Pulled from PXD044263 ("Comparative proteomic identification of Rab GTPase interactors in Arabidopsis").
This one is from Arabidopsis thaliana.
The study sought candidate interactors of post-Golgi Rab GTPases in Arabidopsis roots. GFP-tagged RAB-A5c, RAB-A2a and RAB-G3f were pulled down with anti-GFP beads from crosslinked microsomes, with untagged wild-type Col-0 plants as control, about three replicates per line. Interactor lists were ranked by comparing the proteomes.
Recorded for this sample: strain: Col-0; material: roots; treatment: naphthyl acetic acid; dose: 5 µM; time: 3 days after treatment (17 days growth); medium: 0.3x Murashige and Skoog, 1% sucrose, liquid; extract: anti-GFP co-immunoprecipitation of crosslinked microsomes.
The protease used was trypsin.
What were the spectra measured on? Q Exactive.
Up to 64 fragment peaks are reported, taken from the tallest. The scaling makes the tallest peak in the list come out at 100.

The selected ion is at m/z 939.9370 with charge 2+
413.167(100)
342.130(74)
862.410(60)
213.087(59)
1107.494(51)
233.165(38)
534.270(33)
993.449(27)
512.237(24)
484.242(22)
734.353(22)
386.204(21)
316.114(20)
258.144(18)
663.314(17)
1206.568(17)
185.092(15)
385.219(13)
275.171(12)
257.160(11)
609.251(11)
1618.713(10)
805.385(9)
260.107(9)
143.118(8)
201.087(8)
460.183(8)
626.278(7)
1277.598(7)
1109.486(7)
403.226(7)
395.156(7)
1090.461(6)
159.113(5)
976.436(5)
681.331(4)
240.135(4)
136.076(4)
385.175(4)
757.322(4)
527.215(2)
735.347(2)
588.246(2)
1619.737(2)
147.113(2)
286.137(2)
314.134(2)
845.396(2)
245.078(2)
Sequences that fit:
1. FIPDEAVNMGAAEMQQK 99%
Formula: C80H127N21O27S2 | Calculated monoisotopic mass: 1877.8652 Da | Mass error: -3.0 ppm | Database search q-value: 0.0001 | Source protein: Sugar transport protein 4 (STP4, Q39228) | Species: Arabidopsis thaliana | Observed mass: 1877.859 Da
Peak labels:
mz,ion
147.113,y_1+
275.171,y_2+
403.226,y_3+
534.270,y_4+
663.314,y_5+
734.353,y_6+
805.385,y_7+
862.410,y_8+
993.449,y_9+
1107.494,y_10+
1206.568,y_11+
1277.598,y_12+
1618.713,y_15+
257.160,y_2-H2O+
258.144,y_2-NH3+
385.219,y_3-H2O+
386.204,y_3-NH3+
1090.461,y_10-NH3+
233.165,a_2+
185.092,PD-CO internal
201.087,EA internal
213.087,PD internal
245.078,DE internal
260.107,MQ internal
316.114,DEA internal
342.130,PDE internal
413.167,PDEA internal
460.183,AEMQ internal
512.237,PDEAV internal
626.278,PDEAVN internal